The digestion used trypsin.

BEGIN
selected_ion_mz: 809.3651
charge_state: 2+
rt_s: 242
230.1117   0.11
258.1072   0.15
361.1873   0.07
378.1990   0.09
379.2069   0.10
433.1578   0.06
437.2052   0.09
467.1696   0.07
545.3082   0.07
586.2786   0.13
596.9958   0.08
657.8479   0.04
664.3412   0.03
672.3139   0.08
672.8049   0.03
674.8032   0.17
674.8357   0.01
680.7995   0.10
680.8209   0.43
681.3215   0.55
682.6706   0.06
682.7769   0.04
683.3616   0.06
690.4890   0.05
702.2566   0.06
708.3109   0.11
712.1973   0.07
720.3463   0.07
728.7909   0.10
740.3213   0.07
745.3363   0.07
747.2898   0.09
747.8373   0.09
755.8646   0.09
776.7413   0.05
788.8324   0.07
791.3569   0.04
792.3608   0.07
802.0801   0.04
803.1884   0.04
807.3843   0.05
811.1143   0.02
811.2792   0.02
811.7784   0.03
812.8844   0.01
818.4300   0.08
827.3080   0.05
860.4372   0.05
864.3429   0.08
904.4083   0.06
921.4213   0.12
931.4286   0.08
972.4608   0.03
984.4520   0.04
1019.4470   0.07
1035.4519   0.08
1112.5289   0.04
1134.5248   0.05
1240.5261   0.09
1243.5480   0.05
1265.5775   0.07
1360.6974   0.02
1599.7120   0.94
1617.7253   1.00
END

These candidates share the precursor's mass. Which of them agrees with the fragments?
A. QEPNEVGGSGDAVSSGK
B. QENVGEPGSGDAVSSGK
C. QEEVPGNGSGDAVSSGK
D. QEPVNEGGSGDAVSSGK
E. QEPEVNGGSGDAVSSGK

(E)

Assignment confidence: 0.99
Peaks accounted for: {"a2": 230.11, "b2": 258.11, "y4": 378.20, "b4-17": 467.17, "y15-17^2+": 672.31, "y15^2+": 680.82, "y15^2+ isotope": 681.32, "y8": 720.35, "y16^2+": 745.34, "y9": 807.38, "y11-17": 904.41, "y11": 921.42, "y12": 1035.45, "y13": 1134.52, "b13": 1240.53, "precursor": 1617.73}